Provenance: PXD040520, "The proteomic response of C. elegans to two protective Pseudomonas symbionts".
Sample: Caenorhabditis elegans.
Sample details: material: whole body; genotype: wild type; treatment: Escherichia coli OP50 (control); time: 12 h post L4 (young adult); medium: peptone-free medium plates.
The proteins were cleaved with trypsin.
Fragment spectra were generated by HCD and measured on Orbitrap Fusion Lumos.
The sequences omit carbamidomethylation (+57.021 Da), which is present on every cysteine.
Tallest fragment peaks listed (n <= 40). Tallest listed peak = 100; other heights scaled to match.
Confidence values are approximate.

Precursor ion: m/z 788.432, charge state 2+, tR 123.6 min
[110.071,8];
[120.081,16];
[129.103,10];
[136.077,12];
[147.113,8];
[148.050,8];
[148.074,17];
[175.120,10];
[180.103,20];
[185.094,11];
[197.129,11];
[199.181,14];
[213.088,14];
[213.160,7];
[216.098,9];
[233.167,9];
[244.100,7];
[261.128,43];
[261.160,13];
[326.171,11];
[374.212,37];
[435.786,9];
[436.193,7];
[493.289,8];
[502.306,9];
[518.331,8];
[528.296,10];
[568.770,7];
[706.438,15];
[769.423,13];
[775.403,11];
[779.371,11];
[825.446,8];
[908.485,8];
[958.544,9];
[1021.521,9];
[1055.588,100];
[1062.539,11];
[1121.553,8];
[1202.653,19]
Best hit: LM[Oxidation]LFPAANSLNQLK
Posterior probability: 90%
PTMs: oxidation on M2 | Explained intensity: 51% | Backbone bonds with an ion: 6 of 13 | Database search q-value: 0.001 | Protein match: Translation initiation factor eIF2B subunit epsilon (eif-2bepsilon, Q18994) | Residues: 179-192 | Organism: Caenorhabditis elegans
Fragment assignments:
120.081	Imm-F
129.103	y1-H2O
147.113	y1
197.129	b2-CH4SO
233.167	LF-CO internal
261.128	b2
261.160	LF internal
374.212	b3
502.306	y4
528.296	y10++
958.544	y9
1055.588	y10
1202.653	y11